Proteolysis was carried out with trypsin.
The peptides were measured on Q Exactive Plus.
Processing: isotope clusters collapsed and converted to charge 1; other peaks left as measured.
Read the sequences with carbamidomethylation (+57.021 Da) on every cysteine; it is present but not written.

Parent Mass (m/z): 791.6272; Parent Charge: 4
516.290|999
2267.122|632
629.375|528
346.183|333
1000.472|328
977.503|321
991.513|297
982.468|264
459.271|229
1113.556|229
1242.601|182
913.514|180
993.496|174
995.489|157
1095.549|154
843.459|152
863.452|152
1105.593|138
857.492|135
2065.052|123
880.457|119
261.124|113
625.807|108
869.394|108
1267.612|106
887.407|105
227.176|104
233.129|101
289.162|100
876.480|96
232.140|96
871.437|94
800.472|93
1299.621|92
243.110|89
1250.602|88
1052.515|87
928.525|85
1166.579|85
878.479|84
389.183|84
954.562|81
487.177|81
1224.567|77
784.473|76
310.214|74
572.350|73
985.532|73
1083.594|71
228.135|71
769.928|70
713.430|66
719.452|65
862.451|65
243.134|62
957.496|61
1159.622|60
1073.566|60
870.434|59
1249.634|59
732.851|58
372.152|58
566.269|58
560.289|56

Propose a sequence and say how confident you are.
* EIETYHNLLEGGQEDFESSGAGK(+100.02)IGLGGR (fairly high, 90%)

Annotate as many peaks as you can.
mz,ion
232.140,y2
289.162,y3
459.271,y5
572.350,y6
800.472,y7
857.492,y8
928.525,y9
985.532,y10
1159.622,y12
243.134,b2
1000.472,b8
1113.556,b9
1242.601,b10
1299.621,b11
982.468,b8-H2O
1095.549,b9-H2O
228.135,int. GLG
243.110,int. GGQ
372.152,int. EGGQ

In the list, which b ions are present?
b2, b8, b9, b10 and b11.

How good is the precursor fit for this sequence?
Computed m/z 791.6258, giving +1.7 ppm error.

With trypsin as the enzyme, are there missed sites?
No site was missed.

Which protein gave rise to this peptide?
Keratin, type I cytoskeletal 9 (KRT9, P35527, Homo sapiens), residues 450 to 478.